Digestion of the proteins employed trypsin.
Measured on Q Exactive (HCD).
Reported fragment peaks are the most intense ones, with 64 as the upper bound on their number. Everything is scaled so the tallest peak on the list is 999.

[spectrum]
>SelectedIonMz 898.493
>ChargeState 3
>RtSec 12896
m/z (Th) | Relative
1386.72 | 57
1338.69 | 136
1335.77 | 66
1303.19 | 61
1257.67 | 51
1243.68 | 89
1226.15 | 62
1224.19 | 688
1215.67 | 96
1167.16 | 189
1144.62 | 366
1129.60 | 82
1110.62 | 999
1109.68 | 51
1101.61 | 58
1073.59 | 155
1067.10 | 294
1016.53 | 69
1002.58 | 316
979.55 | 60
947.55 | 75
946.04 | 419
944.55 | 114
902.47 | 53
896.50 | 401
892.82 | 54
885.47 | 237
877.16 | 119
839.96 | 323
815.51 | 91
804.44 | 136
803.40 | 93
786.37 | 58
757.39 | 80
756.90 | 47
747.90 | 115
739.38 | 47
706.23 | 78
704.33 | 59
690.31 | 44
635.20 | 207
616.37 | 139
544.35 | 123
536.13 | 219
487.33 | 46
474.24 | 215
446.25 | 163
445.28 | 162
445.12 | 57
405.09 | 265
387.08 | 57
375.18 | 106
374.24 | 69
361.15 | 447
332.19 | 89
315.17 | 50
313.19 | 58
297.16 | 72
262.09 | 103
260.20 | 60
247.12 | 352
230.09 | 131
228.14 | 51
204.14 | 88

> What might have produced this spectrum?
{"VM[Oxidation]NLSELVIALRPEVQPGDELNLK": "99%"}

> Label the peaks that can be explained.
y3 (374.24), y4 (487.33), y5 (616.37), y8 (885.47), y12 (1338.69), y13(2+) (747.90), y14(2+) (804.44), y15(2+) (839.96), y16(2+) (896.50), y17(2+) (946.04), y18(2+) (1002.58), y19(2+) (1067.10), y20(2+) (1110.62), y21(2+) (1167.16), y22(2+) (1224.19), b3 (361.15), b4 (474.24), b6 (690.31), b7 (803.40), b8 (902.47), y13-NH3(2+) (739.38), y20-H2O(2+) (1101.61), y22-NH3(2+) (1215.67), b7-NH3 (786.37), prec-CH4SO(3+) (877.16), prec-NH3(3+) (892.82)